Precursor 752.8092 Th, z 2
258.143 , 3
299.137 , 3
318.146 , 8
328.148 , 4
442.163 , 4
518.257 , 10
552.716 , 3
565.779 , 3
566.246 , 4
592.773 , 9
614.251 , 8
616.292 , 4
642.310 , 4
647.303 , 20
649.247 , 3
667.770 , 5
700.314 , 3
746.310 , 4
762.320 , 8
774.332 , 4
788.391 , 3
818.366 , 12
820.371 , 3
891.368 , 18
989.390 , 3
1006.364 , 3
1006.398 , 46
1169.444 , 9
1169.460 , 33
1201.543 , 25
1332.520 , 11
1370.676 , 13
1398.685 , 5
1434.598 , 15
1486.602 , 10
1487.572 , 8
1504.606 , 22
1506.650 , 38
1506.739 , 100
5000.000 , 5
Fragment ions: 1006.398 = y8 | 1169.460 = y9 | 1504.606 = p | 647.303 = y5 | 891.368 = y7 | 1332.520 = y10 | 518.257 = y4 | 318.146 = b3-H2O | 614.251 = b5 | 762.320 = y6 | 442.163 = int(YYD) | 258.143 = y2-H2O
Possible identities:
* ATYYDEDENQEK	0.99
Calculated mass: 1503.6001 Da
Mass error: +2.5 ppm
Explained intensity: 38%
Bonds covered: 7 of 11

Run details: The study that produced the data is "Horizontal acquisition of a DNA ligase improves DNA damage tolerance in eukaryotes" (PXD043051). The origin of the sample is Adineta vaga. Conditions of this sample: material: whole animal soluble protein extract. Proteolysis: trypsin. Spectra were acquired on timsTOF Pro.